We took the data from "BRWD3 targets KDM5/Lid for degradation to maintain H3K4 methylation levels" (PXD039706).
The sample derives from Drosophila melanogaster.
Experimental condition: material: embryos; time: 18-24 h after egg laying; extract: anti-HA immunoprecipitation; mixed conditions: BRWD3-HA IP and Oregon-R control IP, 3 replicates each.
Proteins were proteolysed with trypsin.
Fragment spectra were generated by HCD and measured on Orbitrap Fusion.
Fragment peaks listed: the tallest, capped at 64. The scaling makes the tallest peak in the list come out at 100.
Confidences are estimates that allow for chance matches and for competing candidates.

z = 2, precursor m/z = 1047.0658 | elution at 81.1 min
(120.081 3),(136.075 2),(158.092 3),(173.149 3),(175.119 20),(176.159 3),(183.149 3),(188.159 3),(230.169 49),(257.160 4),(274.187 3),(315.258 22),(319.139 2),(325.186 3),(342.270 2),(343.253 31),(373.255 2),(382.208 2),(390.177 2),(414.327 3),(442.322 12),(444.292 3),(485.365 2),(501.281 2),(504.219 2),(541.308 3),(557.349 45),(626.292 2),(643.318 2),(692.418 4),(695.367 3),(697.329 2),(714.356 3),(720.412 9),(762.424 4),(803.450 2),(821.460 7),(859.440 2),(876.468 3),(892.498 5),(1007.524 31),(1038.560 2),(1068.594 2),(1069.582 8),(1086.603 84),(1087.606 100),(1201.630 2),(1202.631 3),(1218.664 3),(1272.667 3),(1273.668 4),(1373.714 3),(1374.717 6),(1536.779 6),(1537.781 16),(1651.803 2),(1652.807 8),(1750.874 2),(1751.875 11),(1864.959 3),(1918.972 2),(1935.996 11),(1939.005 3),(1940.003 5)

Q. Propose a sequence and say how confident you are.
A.
- [TMT6plex]-IVDYTADPINGFNAVVR (confident, 99%)

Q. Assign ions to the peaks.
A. imm F = 120.08, imm Y = 136.08, y1-NH3 = 158.09, y1 = 175.12, tag ion = 230.17, y2-NH3 = 257.16, y2 = 274.19, a1 = 315.26, NGF internal = 319.14, PIN internal = 325.19, b1 = 343.25, y3 = 373.26, PING internal = 382.21, GFNA internal = 390.18, a2 = 414.33, b2 = 442.32, y4 = 444.29, y5-NH3 = 541.31, b3 = 557.35, PINGFN internal = 643.32, a4 = 692.42, b4 = 720.41, y7 = 762.42, b5-H2O = 803.45, b5 = 821.46, y8-NH3 = 859.44, y8 = 876.47, b6 = 892.50, b7 = 1007.52, precursor-NH3²⁺ = 1038.56, y10-NH3 = 1069.58, y10 = 1086.60, y10 iso1 = 1087.61, y11 = 1201.63, y11 iso1 = 1202.63, y12 = 1272.67, y13 = 1373.71, y14 = 1536.78, y15 = 1651.80, y16 = 1750.87

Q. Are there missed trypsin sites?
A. No.